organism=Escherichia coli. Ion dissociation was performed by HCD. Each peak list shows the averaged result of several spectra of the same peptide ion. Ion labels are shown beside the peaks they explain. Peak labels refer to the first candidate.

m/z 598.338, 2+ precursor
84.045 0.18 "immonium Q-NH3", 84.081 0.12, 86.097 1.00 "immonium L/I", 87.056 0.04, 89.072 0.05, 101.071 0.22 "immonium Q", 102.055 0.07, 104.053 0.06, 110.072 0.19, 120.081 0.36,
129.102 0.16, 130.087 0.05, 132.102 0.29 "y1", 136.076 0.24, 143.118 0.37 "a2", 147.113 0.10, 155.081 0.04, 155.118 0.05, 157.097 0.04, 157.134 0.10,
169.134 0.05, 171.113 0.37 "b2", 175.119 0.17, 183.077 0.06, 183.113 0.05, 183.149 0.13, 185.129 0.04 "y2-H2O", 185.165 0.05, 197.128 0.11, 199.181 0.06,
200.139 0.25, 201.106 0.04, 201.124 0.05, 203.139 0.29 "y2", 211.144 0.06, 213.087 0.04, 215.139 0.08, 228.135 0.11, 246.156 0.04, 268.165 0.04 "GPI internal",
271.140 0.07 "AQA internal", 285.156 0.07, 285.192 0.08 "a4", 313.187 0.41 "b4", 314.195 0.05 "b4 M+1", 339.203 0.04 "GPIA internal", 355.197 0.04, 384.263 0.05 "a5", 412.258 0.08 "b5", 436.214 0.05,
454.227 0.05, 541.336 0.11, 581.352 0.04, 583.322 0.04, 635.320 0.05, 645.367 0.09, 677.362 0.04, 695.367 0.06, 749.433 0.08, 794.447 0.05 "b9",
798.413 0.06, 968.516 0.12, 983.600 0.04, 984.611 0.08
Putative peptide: AVAAVN(deam)GPIAQAL, probability 0.99
PTMs: deamidation on N6; Molecular formula: C53H90N14O17; Explained intensity: 47%; From protein: Enolase (eno, P0A6P9); Protein's organism: Escherichia coli; Order taken from the database: A1-V2, N6-I9, A10-Q11